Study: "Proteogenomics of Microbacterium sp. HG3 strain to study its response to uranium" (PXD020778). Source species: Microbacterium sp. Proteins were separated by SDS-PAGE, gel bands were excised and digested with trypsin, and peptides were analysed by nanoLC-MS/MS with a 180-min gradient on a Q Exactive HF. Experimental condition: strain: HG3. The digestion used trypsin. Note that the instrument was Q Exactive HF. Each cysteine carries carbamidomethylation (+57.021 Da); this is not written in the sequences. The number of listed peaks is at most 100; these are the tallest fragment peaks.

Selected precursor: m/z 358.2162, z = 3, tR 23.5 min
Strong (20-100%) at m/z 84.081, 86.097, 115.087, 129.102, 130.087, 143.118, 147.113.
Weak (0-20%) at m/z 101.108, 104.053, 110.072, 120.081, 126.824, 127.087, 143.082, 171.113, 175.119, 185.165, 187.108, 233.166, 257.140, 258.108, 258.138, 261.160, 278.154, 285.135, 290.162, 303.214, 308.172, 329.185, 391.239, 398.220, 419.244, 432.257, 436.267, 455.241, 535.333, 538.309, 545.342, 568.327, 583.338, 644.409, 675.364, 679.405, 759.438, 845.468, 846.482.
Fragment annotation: y1 147.113, y2 278.154, y3 391.239, y4 538.309, y5 675.364, y7 845.468, b5 535.333, y1-18 129.102, y1-17 130.087, internal-GIH 308.172, internal-IHF 398.220, internal-KGIH 436.267, internal-GIHF 455.241, immonium K-17 84.081, immonium L/I 86.097, immonium K 101.108, immonium M 104.053, immonium H 110.072, immonium F 120.081
Peptide: VKGIHFLMK [0.99]
Modifications: none | Error: +0.4 ppm | Matched intensity: 62% | Backbone bonds with an ion: 6 of 8 | Stretches of unproven order: V1-K2, G3-I4